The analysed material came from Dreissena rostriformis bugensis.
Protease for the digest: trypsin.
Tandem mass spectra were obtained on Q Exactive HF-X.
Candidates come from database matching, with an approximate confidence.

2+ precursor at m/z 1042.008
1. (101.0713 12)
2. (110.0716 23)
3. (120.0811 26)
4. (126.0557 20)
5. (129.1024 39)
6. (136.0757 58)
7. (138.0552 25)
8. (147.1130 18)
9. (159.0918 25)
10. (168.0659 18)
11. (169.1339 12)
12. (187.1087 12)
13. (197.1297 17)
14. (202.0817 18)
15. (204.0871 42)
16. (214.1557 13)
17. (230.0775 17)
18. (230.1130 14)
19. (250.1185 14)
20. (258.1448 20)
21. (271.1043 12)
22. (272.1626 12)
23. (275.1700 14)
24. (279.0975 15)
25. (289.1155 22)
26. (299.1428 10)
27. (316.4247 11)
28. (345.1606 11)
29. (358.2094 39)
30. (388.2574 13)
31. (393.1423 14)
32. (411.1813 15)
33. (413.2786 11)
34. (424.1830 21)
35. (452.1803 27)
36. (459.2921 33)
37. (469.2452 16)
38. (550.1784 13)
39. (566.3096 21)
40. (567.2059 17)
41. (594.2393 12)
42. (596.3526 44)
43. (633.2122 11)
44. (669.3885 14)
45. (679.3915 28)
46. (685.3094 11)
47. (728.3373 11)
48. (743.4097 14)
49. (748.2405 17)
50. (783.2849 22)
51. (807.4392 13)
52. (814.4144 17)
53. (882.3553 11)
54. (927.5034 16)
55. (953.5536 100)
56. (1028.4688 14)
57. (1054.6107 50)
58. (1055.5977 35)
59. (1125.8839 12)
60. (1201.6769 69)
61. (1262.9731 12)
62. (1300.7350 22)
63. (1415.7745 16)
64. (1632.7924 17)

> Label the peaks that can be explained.
147.1130 = y1 | 275.1700 = y2 | 388.2574 = y3 | 459.2921 = y4 | 596.3526 = y5 | 743.4097 = y6 | 953.5536 = y8 | 1054.6107 = y9 | 1201.6769 = y10 | 1300.7350 = y11 | 1415.7745 = y12 | 289.1155 = b3 | 452.1803 = b4 | 567.2059 = b5 | 783.2849 = b7 | 882.3553 = b8 | 129.1024 = y1-H2O | 258.1448 = y2-NH3 | 271.1043 = b3-H2O | 550.1784 = b5-NH3 | 424.1830 = a4 | 202.0817 = internal-SN | 279.0975 = internal-YD | 393.1423 = internal-NYD | 566.3096 = internal-PLFHA | 679.3915 = internal-PLFHAI | 101.0713 = Imm-Q | 110.0716 = Imm-H | 120.0811 = Imm-F | 136.0757 = Imm-Y

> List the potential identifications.
SSNYDTDVFTPLFHAIQK
Probability: 0.99